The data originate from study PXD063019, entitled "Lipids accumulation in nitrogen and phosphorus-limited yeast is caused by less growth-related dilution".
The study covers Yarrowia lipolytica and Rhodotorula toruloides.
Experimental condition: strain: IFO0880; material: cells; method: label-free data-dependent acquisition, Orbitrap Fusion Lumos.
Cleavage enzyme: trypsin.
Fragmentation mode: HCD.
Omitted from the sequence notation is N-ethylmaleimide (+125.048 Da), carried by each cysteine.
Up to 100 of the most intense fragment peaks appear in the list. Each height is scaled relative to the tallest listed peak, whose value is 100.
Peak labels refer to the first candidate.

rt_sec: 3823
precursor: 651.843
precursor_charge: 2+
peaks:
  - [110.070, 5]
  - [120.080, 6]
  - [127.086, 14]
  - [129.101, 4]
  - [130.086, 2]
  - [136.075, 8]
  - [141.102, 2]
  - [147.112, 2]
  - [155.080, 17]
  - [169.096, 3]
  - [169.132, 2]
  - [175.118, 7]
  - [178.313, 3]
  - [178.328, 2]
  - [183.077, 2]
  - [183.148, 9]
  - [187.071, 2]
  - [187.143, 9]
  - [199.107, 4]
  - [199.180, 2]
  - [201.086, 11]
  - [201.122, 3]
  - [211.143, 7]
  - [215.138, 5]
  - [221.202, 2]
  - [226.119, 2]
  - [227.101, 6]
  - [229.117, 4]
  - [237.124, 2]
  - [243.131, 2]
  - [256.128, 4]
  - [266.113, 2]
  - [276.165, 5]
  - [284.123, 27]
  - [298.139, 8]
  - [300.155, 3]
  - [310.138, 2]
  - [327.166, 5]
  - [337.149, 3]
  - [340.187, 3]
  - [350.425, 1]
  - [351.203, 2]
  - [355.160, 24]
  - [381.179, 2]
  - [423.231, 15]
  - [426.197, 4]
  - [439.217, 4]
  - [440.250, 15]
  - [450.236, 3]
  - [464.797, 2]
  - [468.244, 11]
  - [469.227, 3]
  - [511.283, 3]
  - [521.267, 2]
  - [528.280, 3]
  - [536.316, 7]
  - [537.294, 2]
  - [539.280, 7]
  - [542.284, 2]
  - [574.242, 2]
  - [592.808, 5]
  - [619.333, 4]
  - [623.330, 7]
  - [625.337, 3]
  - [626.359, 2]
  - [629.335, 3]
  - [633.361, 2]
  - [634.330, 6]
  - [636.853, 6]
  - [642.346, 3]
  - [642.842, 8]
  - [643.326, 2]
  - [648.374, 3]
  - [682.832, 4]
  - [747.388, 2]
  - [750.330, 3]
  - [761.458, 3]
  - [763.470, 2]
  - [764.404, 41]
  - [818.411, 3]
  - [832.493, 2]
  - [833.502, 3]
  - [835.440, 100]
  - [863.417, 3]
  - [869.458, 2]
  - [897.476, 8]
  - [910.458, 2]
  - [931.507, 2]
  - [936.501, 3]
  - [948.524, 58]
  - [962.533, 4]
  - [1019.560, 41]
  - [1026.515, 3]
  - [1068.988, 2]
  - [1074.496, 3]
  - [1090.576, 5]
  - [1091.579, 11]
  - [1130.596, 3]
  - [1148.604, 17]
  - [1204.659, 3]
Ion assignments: 175.12: y(1) | 276.17: y(2) | 423.23: y(3) | 536.32: y(4) | 764.40: y(6) | 835.44: y(7) | 948.52: y(8) | 1019.56: y(9) | 1148.60: y(10) | 623.33: y(11)^2 | 155.08: b(2) | 284.12: b(3) | 355.16: b(4) | 468.24: b(5) | 539.28: b(6) | 818.41: y(7)-NH3 | 1130.60: y(10)-H2O | 266.11: b(3)-H2O | 337.15: b(4)-H2O | 450.24: b(5)-H2O | 521.27: b(6)-H2O | 750.33: b(8)-NH3 | 863.42: b(9)-NH3 | 127.09: a(2) | 256.13: a(3) | 327.17: a(4) | 440.25: a(5) | 511.28: a(6) | 642.84: precursor-H2O^2 | 643.33: precursor-NH3^2 | 183.08: int. EA-H2O | 199.11: int. PE-CO | 201.09: int. EA | 227.10: int. PE | 298.14: int. PEA | 120.08: F immonium
Suggested sequence: GPEALANNLFTR
Match confidence: confident, 99%
PTMs: none
Chemical formula: C57H91N17O18
Intensity explained: 70%
Backbone bonds with an ion: 10 of 11
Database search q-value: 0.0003
Measured neutral mass: 1301.671 Da
Residues the ladder does not order: none